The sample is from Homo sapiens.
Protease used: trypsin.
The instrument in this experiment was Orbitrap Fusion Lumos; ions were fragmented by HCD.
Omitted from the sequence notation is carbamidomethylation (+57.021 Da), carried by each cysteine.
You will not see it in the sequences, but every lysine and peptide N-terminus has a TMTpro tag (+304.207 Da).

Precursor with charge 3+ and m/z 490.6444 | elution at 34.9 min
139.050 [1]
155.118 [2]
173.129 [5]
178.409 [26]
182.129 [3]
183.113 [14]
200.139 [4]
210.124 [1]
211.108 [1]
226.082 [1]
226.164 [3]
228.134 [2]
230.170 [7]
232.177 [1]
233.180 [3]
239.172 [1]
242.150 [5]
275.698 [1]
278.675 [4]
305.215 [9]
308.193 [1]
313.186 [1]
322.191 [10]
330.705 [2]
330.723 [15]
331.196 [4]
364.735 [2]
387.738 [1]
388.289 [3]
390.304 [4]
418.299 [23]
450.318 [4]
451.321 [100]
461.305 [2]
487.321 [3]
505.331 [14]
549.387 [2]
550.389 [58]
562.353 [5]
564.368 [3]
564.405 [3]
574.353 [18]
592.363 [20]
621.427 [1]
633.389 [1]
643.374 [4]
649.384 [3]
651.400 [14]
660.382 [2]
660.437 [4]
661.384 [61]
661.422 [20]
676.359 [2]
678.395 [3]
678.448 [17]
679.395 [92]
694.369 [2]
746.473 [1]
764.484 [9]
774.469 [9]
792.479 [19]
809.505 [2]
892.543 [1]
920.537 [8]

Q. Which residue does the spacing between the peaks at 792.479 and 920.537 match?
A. Delta = 128.058; match: glutamine (Q) (residue mass 128.059).

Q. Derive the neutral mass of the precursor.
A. That works out to 1468.911 Da: (m/z − 1.00728) × 3.

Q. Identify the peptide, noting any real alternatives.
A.
1) LSSSIQVK	almost certain, 99%

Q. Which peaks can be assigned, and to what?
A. 451.321 -> y1, 226.164 -> y1^2, 550.389 -> y2, 275.698 -> y2^2, 678.448 -> y3, 418.299 -> b1, 505.331 -> b2, 592.363 -> b3, 679.395 -> b4, 792.479 -> b5, 920.537 -> b6, 660.437 -> y3-18, 661.422 -> y3-17, 487.321 -> b2-18, 574.353 -> b3-18, 661.384 -> b4-18, 774.469 -> b5-18, 390.304 -> a1, 564.368 -> a3, 651.400 -> a4, 764.484 -> a5, 892.543 -> a6, 200.139 -> int(QV-28), 228.134 -> int(QV), 242.150 -> int(IQ), 305.215 -> tag ion

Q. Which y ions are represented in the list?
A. y1, y2 and y3.

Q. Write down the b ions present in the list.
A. b1, b2, b3, b4, b5 and b6.

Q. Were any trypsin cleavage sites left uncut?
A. Zero.